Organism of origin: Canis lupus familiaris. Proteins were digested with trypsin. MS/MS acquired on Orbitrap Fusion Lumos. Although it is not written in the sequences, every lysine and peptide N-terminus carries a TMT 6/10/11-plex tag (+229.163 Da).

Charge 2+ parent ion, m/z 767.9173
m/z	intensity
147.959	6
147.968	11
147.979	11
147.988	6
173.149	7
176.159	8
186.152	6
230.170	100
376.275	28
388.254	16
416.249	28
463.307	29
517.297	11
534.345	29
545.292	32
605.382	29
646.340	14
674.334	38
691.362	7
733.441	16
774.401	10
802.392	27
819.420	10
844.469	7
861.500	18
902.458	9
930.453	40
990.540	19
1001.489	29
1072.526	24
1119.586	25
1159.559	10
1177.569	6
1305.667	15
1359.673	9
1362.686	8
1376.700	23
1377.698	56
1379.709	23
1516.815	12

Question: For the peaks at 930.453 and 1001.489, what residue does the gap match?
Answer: Measured gap 71.036 versus residue mass 71.037: a match to alanine (A).

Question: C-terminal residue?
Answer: Lysine, i.e. K.

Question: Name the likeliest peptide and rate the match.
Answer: WEEQQAASK, almost certain

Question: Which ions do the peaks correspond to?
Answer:
230.170 whole tag
930.453 b5
674.334 b3
545.292 b2
463.307 y2
1001.489 b6
534.345 y3
605.382 y4
416.249 b1
376.275 y1
802.392 b4
1119.586 y8
1072.526 b7
990.540 y7
861.500 y6
733.441 y5
388.254 a1
646.340 a3
517.297 a2
774.401 a4
1159.559 b8
902.458 a5
844.469 y6-NH3

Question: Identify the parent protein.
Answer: Glucosidase 2 subunit beta (PRKCSH, A0A8C0NY04), residues 197 to 205.

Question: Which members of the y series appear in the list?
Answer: y1, y2, y3, y4, y5, y6, y7 and y8.

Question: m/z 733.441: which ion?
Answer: That's y5 at m/z 733.441, in other words the last 5 residues (QAASK), charge 1+.